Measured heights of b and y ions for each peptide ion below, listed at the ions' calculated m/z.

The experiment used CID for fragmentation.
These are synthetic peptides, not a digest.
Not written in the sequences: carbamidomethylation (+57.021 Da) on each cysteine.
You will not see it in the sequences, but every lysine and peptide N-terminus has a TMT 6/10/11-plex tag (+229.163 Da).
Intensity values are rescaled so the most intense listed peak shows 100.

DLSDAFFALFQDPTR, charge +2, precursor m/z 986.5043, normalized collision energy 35
(345.197, 14) "b1"; (373.219, 25) "y3"; (458.281, 11) "b2"; (474.251, 1) "y8²⁺"; (488.246, 3) "y4"
(545.313, 8) "b3"; (547.785, 2) "y9²⁺"; (616.305, 1) "y5"; (621.319, 4) "y10²⁺"; (660.340, 100) "b4"
(714.351, 2) "y12²⁺"; (731.377, 11) "b5"; (757.867, 5) "y13²⁺"; (763.373, 6) "y6"; (814.409, 5) "y14²⁺"
(876.457, 8) "y7"; (878.446, 7) "b6"; (947.495, 14) "y8"; (1025.514, 8) "b7"; (1094.563, 6) "y9"
(1096.551, 8) "b8"; (1209.635, 5) "b9"; (1241.631, 9) "y10"; (1312.668, 77) "y11"; (1356.704, 3) "b10"
(1427.695, 4) "y12"; (1484.762, 5) "b11"; (1514.727, 8) "y13"; (1599.789, 32) "b12"; (1627.812, 9) "y14"
(1797.890, 2) "b14"

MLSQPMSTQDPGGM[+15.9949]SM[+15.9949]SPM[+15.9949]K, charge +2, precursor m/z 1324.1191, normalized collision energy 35
(474.295, 4) "b2"; (561.327, 4) "b3"; (620.364, 4) "y3"; (689.385, 18) "b4"; (707.396, 3) "y4"
(786.438, 1) "b5"; (917.479, 6) "b6"; (941.463, 1) "y6"; (1004.511, 4) "b7"; (1087.475, 3) "y18²⁺"
(1088.499, 1) "y7"; (1105.558, 4) "b8"; (1145.520, 1) "y8"; (1233.617, 8) "b9"; (1299.594, 38) "y10"
(1348.644, 100) "b10"; (1414.621, 3) "y11"; (1502.718, 1) "b12"; (1706.775, 1) "b14"; (1730.760, 1) "y14"
(1958.853, 4) "y16"

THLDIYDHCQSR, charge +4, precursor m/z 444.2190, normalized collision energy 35
(131.579, 3) "y2²⁺"; (175.119, 6) "y1"; (229.771, 11) "y5³⁺"; (234.642, 18) "b2²⁺"; (262.151, 9) "y2"
(268.114, 2) "y6³⁺"; (275.624, 11) "y4²⁺"; (291.184, 11) "b3²⁺"; (322.468, 3) "y7³⁺"; (331.218, 14) "b1"
(344.153, 33) "y5²⁺"; (348.698, 68) "b4²⁺"; (360.163, 8) "y8³⁺"; (390.210, 24) "y3"; (398.505, 5) "y9³⁺"
(401.667, 9) "y6²⁺"; (405.240, 14) "b5²⁺"; (408.879, 30) "b8³⁺"; (436.200, 41) "y10³⁺"; (462.222, 15) "b9³⁺"
(468.277, 85) "b2"; (481.886, 5) "y11³⁺"; (483.198, 42) "y7²⁺"; (486.771, 8) "b6²⁺"; (504.908, 17) "b10³⁺"
(533.919, 6) "b11³⁺"; (539.740, 73) "y8²⁺"; (544.285, 67) "b7²⁺"; (550.240, 47) "y4"; (581.361, 11) "b3"
(597.254, 100) "y9²⁺"; (612.814, 12) "b8²⁺"; (653.796, 26) "y10²⁺"; (687.299, 8) "y5"; (696.388, 5) "b4"
(802.326, 5) "y6"; (809.472, 2) "b5"; (965.389, 3) "y7"; (1087.562, 2) "b7"